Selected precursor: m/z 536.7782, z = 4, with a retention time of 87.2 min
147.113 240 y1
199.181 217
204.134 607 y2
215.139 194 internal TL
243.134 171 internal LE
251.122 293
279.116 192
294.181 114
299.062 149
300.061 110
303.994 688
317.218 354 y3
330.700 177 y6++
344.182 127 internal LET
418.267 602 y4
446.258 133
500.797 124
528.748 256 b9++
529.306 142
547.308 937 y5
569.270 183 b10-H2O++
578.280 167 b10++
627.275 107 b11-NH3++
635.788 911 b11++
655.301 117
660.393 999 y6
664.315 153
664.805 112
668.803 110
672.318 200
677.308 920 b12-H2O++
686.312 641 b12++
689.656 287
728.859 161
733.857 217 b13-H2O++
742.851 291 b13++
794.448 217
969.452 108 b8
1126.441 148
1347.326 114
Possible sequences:
1. KVC(cam)IN(deam)SEHSVDTLLETLGK (confidence 85%)
2. none of these (confidence 15%)
Formula: C91H154N24O33S
Mass error: +0.3 ppm
Cleavages seen: 11 of 18
Protein match: Copper transport protein ATOX1 (ATOX1, Q3T0E0)
Location: 39-57
Residues the ladder does not order: K1-H8

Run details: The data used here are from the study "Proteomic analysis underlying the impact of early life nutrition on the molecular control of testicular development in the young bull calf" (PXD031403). Origin (species): Bos taurus. Enzyme used for proteolysis: trypsin. The measurements used Q Exactive as the mass spectrometer and HCD for fragmentation.